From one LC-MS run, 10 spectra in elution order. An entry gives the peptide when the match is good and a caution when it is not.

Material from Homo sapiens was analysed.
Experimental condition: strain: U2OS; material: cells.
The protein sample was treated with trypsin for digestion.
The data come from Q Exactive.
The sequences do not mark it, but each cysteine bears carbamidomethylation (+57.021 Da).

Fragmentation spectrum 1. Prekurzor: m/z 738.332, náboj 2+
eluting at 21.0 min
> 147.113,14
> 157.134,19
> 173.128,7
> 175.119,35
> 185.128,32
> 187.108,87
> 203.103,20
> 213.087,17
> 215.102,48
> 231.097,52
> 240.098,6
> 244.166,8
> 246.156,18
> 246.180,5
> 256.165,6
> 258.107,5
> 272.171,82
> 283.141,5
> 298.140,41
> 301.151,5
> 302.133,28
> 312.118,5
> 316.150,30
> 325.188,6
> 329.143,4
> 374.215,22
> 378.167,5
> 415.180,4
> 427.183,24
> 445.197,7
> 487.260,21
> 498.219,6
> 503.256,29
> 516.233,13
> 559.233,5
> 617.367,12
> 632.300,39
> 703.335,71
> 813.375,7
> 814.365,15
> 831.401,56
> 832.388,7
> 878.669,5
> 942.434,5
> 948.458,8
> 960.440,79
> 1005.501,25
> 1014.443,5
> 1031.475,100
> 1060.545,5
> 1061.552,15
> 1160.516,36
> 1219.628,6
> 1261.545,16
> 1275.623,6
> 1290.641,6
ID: DVTEAEQAEEQAR
Match confidence: near certain
Runners-up: none close
Chemical formula: C58H94N18O27
Calculated mass: 1474.6536 Da
Bond coverage: 11 of 12
Protein's organism: Homo sapiens
Ions assigned: y(1) at 175.12, a(2) at 187.11, int(TE-CO) at 203.10, int(TE-H2O) at 213.09, b(2) at 215.10, int(TE) at 231.10, int(EQ-H2O) at 240.10, y(2) at 246.16, int(EQ) at 258.11, b(3)-H2O at 298.14, int(TEA) at 302.13, b(3) at 316.15, int(AEQ) at 329.14, y(3) at 374.22, b(4)-H2O at 427.18, b(4) at 445.20, b(5)-H2O at 498.22, y(4) at 503.26, b(5) at 516.23, y(5) at 632.30, y(6) at 703.34, y(7)-NH3 at 814.37, y(7) at 831.40, y(8)-H2O at 942.43, y(8) at 960.44, y(9)-NH3 at 1014.44, y(9) at 1031.48, y(10) at 1160.52

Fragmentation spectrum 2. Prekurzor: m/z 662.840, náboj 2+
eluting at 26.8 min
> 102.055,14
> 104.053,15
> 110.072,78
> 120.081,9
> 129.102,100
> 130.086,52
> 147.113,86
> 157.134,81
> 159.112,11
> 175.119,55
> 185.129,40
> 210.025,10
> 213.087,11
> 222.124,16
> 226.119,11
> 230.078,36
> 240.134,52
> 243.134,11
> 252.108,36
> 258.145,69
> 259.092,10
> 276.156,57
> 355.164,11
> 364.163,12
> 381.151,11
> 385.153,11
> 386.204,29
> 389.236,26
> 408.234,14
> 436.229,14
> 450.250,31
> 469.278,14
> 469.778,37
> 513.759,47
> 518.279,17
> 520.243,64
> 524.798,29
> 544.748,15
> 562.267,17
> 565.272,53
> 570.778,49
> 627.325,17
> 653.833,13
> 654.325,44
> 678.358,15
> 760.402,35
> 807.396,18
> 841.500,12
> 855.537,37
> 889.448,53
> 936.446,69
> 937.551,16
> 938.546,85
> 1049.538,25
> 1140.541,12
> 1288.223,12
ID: ALNHEIEELEK
Match confidence: near certain
Runners-up: none close
Chemical formula: C57H93N15O21
Calculated mass: 1323.6670 Da
Bond coverage: 10 of 10
Protein's organism: Homo sapiens
Ions assigned: imm(E) at 102.06, imm(H) at 110.07, y(1)-H2O at 129.10, y(1)-NH3 at 130.09, y(1) at 147.11, a(2) at 157.13, b(2) at 185.13, int(EI) at 243.13, int(NH) at 252.11, y(2)-H2O at 258.15, int(EE) at 259.09, y(2) at 276.16, int(NHE) at 381.15, y(3) at 389.24, a(4) at 408.23, b(4) at 436.23, y(8)²⁺ at 513.76, y(4) at 518.28, y(9)-NH3²⁺ at 562.27, b(5) at 565.27, y(9)²⁺ at 570.78, y(10)²⁺ at 627.33, p-H2O²⁺ at 653.83, p-NH3²⁺ at 654.33, b(6) at 678.36, y(6) at 760.40, b(7) at 807.40, y(7) at 889.45, b(8) at 936.45, b(9) at 1049.54, y(9) at 1140.54

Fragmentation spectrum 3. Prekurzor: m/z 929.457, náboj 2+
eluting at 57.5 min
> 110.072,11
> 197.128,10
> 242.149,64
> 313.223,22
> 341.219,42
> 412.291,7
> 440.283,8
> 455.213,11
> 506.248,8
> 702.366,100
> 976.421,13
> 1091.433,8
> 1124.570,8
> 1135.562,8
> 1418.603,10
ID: GALVVEDNDSGVPVEETK
Match confidence: very likely
Runners-up: none close
Chemical formula: C78H128N20O32
Calculated mass: 1856.9004 Da
Bond coverage: 5 of 17
Protein's organism: Homo sapiens
Ions assigned: int(VP) at 197.13, b(3) at 242.15, a(4) at 313.22, b(4) at 341.22, a(5) at 412.29, b(5) at 440.28, int(PVEE) at 455.21, y(4) at 506.25, y(6) at 702.37, y(13) at 1418.60

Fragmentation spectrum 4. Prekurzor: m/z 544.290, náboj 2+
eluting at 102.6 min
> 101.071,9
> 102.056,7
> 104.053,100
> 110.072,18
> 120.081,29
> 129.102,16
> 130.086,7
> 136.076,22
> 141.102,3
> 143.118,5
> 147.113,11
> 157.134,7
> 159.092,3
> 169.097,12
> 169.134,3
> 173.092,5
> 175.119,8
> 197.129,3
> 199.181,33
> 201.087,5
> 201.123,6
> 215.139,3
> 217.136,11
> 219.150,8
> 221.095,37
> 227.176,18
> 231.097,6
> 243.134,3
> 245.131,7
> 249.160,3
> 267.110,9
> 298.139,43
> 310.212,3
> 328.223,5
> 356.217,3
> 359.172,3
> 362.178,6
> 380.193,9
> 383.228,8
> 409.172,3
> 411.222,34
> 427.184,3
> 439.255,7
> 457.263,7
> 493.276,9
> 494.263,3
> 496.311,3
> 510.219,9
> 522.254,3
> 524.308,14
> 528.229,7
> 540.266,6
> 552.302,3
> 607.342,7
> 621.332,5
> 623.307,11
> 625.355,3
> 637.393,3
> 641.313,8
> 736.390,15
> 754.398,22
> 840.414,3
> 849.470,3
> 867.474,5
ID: LITEPAEIMA
Match confidence: near certain
Runners-up: none close
Chemical formula: C48H82N10O16S
Calculated mass: 1086.5631 Da
Bond coverage: 6 of 9
Protein's organism: Homo sapiens
Ions assigned: imm(E) at 102.06, imm(M) at 104.05, a(2) at 199.18, y(2) at 221.10, b(2) at 227.18, int(EPA) at 298.14, b(3)-H2O at 310.21, b(3) at 328.22, int(PAEI) at 411.22, int(EPAE) at 427.18, b(4)-H2O at 439.26, b(4) at 457.26, b(6)-H2O at 607.34, b(6) at 625.36, b(7)-H2O at 736.39, b(7) at 754.40, b(8)-H2O at 849.47, b(8) at 867.47

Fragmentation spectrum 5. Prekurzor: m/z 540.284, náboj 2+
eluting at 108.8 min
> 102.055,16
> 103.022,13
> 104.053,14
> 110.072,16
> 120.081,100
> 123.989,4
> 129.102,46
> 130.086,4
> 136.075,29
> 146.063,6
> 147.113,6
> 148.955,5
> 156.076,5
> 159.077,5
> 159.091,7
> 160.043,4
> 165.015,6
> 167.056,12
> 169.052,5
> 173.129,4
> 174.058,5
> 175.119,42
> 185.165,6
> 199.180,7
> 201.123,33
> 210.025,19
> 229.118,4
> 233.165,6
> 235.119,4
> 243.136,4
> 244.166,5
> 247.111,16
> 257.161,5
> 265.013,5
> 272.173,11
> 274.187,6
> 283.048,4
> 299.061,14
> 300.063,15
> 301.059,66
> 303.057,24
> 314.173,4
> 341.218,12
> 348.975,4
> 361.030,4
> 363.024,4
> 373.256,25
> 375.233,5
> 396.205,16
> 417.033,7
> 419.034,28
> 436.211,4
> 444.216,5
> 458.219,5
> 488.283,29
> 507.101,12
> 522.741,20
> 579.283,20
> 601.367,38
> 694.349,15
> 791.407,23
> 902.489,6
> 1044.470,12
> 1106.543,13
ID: no reliable match

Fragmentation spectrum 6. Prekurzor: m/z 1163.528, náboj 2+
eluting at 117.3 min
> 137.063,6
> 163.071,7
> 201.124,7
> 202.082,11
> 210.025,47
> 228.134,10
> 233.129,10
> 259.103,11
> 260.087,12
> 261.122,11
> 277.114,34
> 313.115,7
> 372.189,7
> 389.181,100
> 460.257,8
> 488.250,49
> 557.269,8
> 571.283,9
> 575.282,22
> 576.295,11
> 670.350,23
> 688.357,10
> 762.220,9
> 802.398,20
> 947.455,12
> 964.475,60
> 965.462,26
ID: no confident match

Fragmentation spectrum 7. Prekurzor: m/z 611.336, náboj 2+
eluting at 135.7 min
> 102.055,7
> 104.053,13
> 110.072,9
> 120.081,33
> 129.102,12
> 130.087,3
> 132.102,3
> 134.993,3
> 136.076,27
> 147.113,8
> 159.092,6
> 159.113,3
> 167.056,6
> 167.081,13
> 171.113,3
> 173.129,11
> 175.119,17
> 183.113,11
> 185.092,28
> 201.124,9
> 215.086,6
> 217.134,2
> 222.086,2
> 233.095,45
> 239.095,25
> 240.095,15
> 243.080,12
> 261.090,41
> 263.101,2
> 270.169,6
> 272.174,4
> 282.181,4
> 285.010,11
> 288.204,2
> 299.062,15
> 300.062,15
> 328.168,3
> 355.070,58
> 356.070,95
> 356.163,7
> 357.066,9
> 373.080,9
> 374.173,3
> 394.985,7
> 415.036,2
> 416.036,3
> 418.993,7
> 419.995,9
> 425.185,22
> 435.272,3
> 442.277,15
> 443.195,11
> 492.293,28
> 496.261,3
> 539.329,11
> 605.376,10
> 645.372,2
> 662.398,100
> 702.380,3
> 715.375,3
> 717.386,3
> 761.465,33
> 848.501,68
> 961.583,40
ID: EMLSVGLGFLR
Match confidence: near certain
Runners-up: none close
Chemical formula: C55H92N14O15S
Calculated mass: 1220.6587 Da
Bond coverage: 9 of 10
Protein's organism: Homo sapiens
Ions assigned: a(1) at 102.06, imm(M) at 104.05, imm(F) at 120.08, int(GL) at 171.11, int(LS-CO) at 173.13, y(1) at 175.12, int(LS-H2O) at 183.11, int(LS) at 201.12, a(2) at 233.10, b(2)-H2O at 243.08, b(2) at 261.09, y(2) at 288.20, b(3)-H2O at 356.16, b(3) at 374.17, y(3) at 435.27, b(4)-H2O at 443.20, y(4) at 492.29, y(5) at 605.38, y(6)-NH3 at 645.37, y(6) at 662.40, y(7) at 761.47, y(8) at 848.50, y(9) at 961.58

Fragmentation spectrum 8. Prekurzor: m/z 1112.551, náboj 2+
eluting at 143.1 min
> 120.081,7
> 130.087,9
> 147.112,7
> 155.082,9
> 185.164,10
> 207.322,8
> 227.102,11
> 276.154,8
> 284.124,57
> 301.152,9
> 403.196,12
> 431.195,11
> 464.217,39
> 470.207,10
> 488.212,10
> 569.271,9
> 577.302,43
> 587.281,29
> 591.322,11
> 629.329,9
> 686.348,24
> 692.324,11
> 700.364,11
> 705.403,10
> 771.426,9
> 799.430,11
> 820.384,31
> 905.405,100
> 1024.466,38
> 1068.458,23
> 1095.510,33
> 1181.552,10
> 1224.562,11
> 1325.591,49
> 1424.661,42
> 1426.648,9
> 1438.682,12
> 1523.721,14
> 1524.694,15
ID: SVNSLDGLASVLYPGCDTLDK
Match confidence: very likely
Runners-up: none close
Chemical formula: C95H154N24O35S
Calculated mass: 2223.0729 Da
Bond coverage: 6 of 20
Protein's organism: Homo sapiens
Ions assigned: y(1)-NH3 at 130.09, y(1) at 147.11, b(3)-NH3 at 284.12, b(3) at 301.15, y(8) at 905.41, y(9) at 1068.46, y(10) at 1181.55, y(13) at 1438.68

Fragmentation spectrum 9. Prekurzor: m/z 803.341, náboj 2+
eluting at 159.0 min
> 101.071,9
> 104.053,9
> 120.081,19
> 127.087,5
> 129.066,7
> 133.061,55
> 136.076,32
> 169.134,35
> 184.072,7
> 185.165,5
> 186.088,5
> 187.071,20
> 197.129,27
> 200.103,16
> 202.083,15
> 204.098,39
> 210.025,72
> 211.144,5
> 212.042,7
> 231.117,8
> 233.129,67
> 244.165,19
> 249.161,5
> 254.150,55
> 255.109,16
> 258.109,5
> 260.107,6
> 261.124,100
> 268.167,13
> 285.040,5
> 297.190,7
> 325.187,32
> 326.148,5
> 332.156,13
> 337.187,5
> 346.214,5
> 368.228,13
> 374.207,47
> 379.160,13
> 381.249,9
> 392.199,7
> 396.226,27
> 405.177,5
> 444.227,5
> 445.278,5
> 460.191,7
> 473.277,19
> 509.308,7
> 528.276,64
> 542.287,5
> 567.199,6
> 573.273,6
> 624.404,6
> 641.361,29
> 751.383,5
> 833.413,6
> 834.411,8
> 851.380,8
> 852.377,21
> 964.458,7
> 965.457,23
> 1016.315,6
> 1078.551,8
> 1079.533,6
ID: not identified

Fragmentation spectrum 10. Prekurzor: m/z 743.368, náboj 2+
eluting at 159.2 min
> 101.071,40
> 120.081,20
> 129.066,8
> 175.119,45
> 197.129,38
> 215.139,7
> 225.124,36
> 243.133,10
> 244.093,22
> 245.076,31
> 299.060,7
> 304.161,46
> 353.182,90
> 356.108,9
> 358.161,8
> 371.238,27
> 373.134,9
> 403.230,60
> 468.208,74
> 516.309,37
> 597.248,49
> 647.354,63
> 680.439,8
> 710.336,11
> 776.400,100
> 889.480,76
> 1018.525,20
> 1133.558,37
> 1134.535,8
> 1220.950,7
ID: (pyro)-QLQDELEMLVER
Match confidence: near certain
Runners-up: none close
Chemical formula: C63H104N16O23S
Calculated mass: 1484.7181 Da
Bond coverage: 10 of 11
Protein's organism: Homo sapiens
Ions assigned: imm(Q) at 101.07, y(1) at 175.12, a(2) at 197.13, int(EL-CO) at 215.14, b(2) at 225.12, int(EL) at 243.13, int(QD) at 244.09, int(DE) at 245.08, y(2) at 304.16, b(3) at 353.18, int(DEL) at 358.16, int(QDE) at 373.13, y(3) at 403.23, b(4) at 468.21, y(4) at 516.31, b(5) at 597.25, y(5) at 647.35, b(6) at 710.34, y(6) at 776.40, y(7) at 889.48, y(8) at 1018.53, y(9) at 1133.56